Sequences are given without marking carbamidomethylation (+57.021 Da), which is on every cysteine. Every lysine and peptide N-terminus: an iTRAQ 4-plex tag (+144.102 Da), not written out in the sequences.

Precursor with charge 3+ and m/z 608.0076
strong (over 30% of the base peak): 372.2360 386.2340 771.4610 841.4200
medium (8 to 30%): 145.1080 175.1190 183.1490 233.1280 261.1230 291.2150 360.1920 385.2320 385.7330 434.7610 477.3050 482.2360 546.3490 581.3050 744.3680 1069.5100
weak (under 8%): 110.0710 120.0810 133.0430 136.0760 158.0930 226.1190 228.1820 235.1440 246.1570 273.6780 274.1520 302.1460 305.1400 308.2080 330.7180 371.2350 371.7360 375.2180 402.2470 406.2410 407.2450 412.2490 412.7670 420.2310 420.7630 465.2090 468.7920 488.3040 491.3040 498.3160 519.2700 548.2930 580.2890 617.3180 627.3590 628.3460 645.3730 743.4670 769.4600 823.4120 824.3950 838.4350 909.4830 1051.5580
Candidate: EKPQPIPYVYGSR, 99%
Modifications: only the fixed ones; Formula: C79[13C]6H132N20[15N]2O22; Theoretical neutral mass: 1821.0029 Da; Mass error: -1.0 ppm; Share of listed intensity explained: 64%; Protein match: Glucose-6-phosphate 1-dehydrogenase X (G6pdx, Q00612); Observed mass: 1821.001 Da; Order not shown by the fragments: P3-Q4, Y10-S12
Matched peaks: 386.2340 b4 2+; 841.4200 y7; 771.4610 b4; 261.1230 internal PY; 233.1280 internal PY-CO; 175.1190 y1; 581.3050 y5; 744.3680 y6; 145.1080 whole tag; 434.7610 b5 2+; 360.1920 internal PYV; 546.3490 b2; 482.2360 y4; 465.2090 y4-NH3; 1051.5580 y9; 273.6780 b2 2+; 136.0760 immonium Y; 743.4670 a4; 824.3950 y7-NH3; 302.1460 y3-NH3; 158.0930 y1-NH3; 498.3160 internal KPQ; 823.4120 y7-H2O; 274.1520 b1; 491.3040 b6 2+; 246.1570 a1; 226.1190 internal PQ

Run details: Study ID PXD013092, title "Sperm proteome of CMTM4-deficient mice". Species sampled: Mus musculus. Protease: trypsin. Run on Q Exactive.